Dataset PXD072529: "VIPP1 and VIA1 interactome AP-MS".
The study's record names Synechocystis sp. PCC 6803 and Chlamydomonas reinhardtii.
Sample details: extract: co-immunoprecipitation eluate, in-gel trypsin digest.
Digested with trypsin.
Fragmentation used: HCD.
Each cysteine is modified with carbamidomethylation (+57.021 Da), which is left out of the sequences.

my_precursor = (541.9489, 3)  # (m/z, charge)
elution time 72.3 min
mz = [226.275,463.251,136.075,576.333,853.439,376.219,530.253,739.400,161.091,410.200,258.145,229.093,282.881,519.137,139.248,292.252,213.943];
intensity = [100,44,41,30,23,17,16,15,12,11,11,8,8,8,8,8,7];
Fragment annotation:
| m/z | ion |
|---|---|
| 136.075 | immonium Y |
| 161.091 | a2 |
| 229.093 | internal NN |
| 258.145 | y2-17 |
| 376.219 | y3 |
| 463.251 | y4 |
| 530.253 | b5 |
| 576.333 | y5 |
| 739.400 | y6 |
| 853.439 | y7 |
Interpretation: TSINNLQNYISTQK, probability 90%
PTMs: none
Chemical formula: C69H114N20O25
Error: -0.9 ppm
Share of listed intensity explained: 59%
From protein: Small ribosomal subunit protein uS2c (rps2, A0A218N8X3)
Location: 673-686
Organism: Chlamydomonas reinhardtii
Residues the ladder does not order: T1-N5, L6-Q7, T12-K14